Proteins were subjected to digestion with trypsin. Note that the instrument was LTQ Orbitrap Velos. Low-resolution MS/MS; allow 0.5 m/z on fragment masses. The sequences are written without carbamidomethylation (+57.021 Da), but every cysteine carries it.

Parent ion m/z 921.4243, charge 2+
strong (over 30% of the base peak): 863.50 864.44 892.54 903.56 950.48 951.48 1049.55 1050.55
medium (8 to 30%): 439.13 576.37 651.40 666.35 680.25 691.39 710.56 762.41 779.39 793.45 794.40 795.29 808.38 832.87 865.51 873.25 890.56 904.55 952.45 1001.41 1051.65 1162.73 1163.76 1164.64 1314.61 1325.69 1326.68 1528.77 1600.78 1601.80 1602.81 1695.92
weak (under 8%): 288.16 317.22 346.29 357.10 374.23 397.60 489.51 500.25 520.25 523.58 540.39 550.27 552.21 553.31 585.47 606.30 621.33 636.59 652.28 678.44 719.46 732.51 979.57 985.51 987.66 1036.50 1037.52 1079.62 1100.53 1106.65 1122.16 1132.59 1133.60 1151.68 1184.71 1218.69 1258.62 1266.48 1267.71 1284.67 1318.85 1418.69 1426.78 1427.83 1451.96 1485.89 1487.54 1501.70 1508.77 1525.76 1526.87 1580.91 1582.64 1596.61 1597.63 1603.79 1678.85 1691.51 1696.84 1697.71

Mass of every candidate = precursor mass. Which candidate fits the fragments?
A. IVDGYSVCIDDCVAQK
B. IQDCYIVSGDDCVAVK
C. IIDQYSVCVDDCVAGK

B.

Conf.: secure
Identified fragments: y(3)+ = 317.22; b(3)+ = 357.10; b(4)-NH3+ = 500.25; y(5)+ = 576.37; b(5)+ = 680.25; y(6)+ = 691.39; b(6)+ = 793.45; b(6)+ isotope = 794.40; y(8)+ = 863.50; y(8)+ isotope = 864.44; b(7)+ = 892.54; y(9)+ = 950.48; y(9)+ isotope = 951.48; b(8)+ = 979.57; b(9)+ = 1036.50; y(10)+ = 1049.55; y(10)+ isotope = 1050.55; b(10)+ = 1151.68; y(11)+ = 1162.73; b(11)+ = 1266.48; y(12)+ = 1325.69; y(12)+ isotope = 1326.68; b(13)+ = 1525.76; b(13)+ isotope = 1526.87; b(14)+ = 1596.61; y(14)+ = 1600.78; b(15)-NH3+ = 1678.85; b(15)+ = 1695.92; b(15)+ isotope = 1696.84